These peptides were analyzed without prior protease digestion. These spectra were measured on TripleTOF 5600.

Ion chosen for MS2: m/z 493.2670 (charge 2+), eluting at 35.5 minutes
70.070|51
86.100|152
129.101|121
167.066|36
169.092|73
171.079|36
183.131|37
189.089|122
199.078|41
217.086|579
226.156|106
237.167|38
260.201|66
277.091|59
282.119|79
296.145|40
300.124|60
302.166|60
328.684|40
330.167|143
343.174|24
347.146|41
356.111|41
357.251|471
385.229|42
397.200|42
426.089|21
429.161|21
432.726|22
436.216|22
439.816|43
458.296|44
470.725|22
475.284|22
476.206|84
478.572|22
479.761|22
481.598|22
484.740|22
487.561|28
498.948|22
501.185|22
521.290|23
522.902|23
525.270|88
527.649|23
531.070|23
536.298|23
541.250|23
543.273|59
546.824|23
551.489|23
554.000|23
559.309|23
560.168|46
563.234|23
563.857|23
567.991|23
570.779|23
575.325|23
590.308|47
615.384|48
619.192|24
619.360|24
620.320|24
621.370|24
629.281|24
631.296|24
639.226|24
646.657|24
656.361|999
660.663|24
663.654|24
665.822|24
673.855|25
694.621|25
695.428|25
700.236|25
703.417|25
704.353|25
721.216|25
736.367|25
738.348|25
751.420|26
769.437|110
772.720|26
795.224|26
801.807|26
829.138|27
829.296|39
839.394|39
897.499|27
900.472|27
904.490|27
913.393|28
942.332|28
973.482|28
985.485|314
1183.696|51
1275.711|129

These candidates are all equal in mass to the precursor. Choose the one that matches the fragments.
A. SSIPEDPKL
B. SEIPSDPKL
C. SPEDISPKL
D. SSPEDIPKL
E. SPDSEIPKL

SEIPSDPKL, choice B. Matched b and y ions stand at 3 for A, 10 for B, 4 for C, 3 for D and 4 for E.

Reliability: good, 95%
What each peak is: 189.089 is a(2) | 217.086 is b(2) | 226.156 is int. PK | 260.201 is y(2) | 302.166 is a(3) | 328.684 is y(6)²⁺ | 330.167 is b(3) | 357.251 is y(3) | 385.229 is y(7)²⁺ | 525.270 is int. PSDPK | 559.309 is y(5) | 629.281 is b(6) | 656.361 is y(6) | 751.420 is y(7)-H2O | 769.437 is y(7)